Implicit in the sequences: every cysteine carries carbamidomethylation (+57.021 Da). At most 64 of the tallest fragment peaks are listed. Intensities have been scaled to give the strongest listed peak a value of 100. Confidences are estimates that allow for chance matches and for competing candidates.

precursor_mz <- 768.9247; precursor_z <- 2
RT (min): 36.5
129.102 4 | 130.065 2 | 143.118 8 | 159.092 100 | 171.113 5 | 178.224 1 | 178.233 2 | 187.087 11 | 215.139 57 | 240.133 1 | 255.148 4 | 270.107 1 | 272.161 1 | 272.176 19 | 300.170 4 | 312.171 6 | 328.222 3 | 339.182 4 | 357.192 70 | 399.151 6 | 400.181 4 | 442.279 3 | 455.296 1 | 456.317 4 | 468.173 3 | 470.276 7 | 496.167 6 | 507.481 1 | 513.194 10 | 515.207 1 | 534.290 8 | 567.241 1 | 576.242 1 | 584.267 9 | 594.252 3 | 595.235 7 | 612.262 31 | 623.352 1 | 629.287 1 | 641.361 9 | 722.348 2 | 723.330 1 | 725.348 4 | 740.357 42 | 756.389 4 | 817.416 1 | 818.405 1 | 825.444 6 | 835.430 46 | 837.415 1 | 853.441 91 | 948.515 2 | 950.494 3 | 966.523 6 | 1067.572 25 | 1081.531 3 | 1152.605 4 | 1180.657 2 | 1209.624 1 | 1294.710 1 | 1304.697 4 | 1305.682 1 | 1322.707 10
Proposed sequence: GIWIPDGENVKIPV (confidence 0.90)
Explained intensity: 58%; Organism: Homo sapiens; Order not shown by the fragments: G1-I2, P5-V10, P13-V14
Fragment ions: [(143.118, "a2"), (159.092, "immonium W"), (171.113, "b2"), (215.139, "y2"), (270.107, "internal-PDG"), (272.176, "internal-IW-28"), (300.170, "internal-IW"), (328.222, "y3"), (339.182, "b3-18"), (357.192, "b3"), (399.151, "internal-PDGE"), (400.181, "internal-GENV"), (442.279, "a4"), (455.296, "internal-NVKI"), (456.317, "y4"), (470.276, "b4"), (513.194, "internal-PDGEN"), (534.290, "y10^2"), (612.262, "internal-PDGENV"), (1067.572, "y10"), (1081.531, "b10"), (1180.657, "y11"), (1209.624, "b11"), (1294.710, "a12"), (1304.697, "b12-18"), (1305.682, "b12-17"), (1322.707, "b12")]

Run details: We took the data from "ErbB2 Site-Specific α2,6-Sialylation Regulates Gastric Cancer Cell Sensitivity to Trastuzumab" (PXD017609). Taxon: Homo sapiens. The sample: material: ErbB2 immunoprecipitate, gel band. The protease used was trypsin. Recorded with HCD fragmentation (instrument: Orbitrap Fusion).